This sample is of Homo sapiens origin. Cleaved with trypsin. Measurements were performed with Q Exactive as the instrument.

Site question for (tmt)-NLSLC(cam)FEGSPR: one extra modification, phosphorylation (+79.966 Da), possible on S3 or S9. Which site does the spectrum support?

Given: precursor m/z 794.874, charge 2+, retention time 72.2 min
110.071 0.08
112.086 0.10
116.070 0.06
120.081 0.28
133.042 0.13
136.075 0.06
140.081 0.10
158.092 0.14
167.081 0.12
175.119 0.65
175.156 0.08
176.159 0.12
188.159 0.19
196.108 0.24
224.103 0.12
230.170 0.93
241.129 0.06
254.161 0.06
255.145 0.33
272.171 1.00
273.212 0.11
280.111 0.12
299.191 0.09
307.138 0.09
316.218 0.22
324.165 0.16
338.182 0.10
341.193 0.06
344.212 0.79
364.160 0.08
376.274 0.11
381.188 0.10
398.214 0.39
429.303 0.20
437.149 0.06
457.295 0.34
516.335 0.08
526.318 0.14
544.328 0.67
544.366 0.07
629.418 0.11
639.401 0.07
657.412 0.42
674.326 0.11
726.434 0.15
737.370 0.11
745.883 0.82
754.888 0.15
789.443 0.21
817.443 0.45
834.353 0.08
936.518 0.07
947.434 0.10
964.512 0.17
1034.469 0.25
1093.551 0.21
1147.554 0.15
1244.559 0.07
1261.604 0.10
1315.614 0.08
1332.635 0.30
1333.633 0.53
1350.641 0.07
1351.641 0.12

The site is S9: (tmt)-NLSLC(cam)FEGS(ph)PR. b3 at 544.328, b4 at 657.412 and b5 at 817.443 will fit S9 but will not fit S3.

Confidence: 99%
Ion assignments: R-NH3 immonium (112.086) | F immonium (120.081) | C(cam) immonium (133.042) | y1-NH3 (158.092) | y1 (175.119) | tag ion (230.170) | y2-H2O (254.161) | y2-NH3 (255.145) | y2 (272.171) | a1 (316.218) | y3-H3PO4 (341.193) | b1 (344.212) | y4-H3PO4 (398.214) | a2 (429.303) | int. C(cam)FE (437.149) | b2 (457.295) | a3 (516.335) | b3-H2O (526.318) | b3 (544.328) | a4 (629.418) | b4-H2O (639.401) | b4 (657.412) | y6-H3PO4 (674.326) | precursor-H3PO4²⁺ (745.883) | a5 (789.443) | b5 (817.443) | y7-H3PO4 (834.353) | a6 (936.518) | y8-H3PO4 (947.434) | b6 (964.512) | y9-H3PO4 (1034.469) | b7 (1093.551) | y10-H3PO4 (1147.554)